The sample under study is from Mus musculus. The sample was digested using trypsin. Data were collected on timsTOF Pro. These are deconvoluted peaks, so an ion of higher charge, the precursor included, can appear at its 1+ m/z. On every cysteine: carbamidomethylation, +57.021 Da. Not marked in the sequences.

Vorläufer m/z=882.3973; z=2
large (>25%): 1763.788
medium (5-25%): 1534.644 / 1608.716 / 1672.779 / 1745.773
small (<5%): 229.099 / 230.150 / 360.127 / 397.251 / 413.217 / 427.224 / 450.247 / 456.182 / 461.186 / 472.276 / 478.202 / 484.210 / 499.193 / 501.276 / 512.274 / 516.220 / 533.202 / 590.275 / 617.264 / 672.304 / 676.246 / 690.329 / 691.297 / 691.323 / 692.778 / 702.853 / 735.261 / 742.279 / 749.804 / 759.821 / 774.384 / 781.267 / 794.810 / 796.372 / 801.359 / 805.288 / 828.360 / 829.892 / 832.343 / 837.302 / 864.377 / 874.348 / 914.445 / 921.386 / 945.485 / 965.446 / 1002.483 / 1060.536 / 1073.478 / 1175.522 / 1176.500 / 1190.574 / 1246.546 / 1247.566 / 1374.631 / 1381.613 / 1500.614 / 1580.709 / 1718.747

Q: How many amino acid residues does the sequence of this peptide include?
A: Residue count: 14.

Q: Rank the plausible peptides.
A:
- TKCQATCLCEDKIH: 0.99

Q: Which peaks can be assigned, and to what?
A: 230.150 b2; 397.251 y3; 512.274 y4; 672.304 b6-H2O; 690.329 b6; 801.359 y6; 832.343 b7-H2O; 914.445 y7; 1175.522 y9; 1246.546 y10; 1374.631 y11; 1534.644 y12; 1608.716 b13; 1763.788 parent

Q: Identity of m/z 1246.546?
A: m/z 1246.546: y10, the last 10 residues (ATCLCEDKIH), charge 1+.

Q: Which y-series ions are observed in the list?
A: y3, y4, y6, y7, y9, y10, y11 and y12.

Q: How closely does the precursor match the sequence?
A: The mass error is 0.0 ppm, as the calculated m/z is 882.3973.